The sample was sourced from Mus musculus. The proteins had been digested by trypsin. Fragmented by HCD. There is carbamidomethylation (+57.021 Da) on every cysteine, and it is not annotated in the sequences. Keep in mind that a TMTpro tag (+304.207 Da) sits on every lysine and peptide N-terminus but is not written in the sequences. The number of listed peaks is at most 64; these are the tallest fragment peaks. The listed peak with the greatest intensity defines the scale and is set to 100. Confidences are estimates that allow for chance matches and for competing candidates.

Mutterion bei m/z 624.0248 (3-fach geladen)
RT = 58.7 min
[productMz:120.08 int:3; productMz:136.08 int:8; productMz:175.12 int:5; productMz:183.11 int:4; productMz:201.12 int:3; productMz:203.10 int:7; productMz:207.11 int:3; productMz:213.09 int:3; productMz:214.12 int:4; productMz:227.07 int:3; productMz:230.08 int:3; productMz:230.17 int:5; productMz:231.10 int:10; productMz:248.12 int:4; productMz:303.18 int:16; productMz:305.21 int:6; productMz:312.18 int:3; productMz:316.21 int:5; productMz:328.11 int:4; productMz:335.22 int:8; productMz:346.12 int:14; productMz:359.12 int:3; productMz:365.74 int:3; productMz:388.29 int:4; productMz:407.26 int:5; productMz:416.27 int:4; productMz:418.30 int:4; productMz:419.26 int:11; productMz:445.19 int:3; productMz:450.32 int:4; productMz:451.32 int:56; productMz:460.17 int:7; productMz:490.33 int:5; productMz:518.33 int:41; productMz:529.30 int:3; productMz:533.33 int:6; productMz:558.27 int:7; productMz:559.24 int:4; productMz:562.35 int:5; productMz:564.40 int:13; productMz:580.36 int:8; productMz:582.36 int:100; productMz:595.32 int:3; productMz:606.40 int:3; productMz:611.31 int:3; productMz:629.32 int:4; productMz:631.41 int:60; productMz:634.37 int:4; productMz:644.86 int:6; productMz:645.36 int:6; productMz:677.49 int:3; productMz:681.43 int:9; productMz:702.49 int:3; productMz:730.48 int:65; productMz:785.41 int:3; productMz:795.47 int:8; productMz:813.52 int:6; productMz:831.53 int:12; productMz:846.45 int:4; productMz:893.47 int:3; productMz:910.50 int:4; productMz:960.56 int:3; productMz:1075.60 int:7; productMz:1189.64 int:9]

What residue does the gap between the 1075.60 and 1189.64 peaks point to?
Peak-to-peak difference 114.04; matches asparagine (N), residue mass 114.04.

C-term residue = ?
That is lysine (K).

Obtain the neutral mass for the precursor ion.
The neutral mass is 1869.053 Da, from (m/z − 1.00728) × 3.

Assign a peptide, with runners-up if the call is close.
NVLVTEDNVMK, 0.99

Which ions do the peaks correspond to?
internal VT-H2O: 183.11
internal VT: 201.12
internal TE-CO: 203.10
internal TE-H2O: 213.09
internal NV: 214.12
internal DN: 230.08
internal TE: 231.10
intact tag: 305.21
internal TED-H2O: 328.11
internal TED: 346.12
internal EDN: 359.12
b1: 419.26
internal VTED: 445.19
y1: 451.32
internal TEDN: 460.17
a2: 490.33
b2: 518.33
y2: 582.36
b3: 631.41
y3: 681.43
a4: 702.49
b4: 730.48
y4: 795.47
b5-H2O: 813.52
b5: 831.53
y5-NH3: 893.47
y5: 910.50
b6: 960.56
b7: 1075.60
b8: 1189.64

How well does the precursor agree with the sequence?
-0.1 ppm, based on a calculated m/z of 624.0248.